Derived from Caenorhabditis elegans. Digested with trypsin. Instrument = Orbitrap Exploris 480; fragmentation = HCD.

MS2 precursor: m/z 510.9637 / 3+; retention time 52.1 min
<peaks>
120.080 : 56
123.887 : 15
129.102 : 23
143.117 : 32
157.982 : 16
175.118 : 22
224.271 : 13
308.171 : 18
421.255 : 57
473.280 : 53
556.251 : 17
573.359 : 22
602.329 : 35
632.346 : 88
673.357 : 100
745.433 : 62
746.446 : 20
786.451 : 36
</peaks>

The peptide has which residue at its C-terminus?
Arginine [R].

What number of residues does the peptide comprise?
Residues: 15.

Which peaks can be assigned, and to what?
175.118 (y1 +R), 473.280 (y5), 602.329 (y6 +E), 673.357 (y7 +A), 786.451 (y8 +L), 308.171 (b3 +HGL), 421.255 (b4 +I), 632.346 (b6 +PN), 745.433 (b7 +L)

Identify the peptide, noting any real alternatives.
HGLIPNLLAEGIGAR, probability 0.99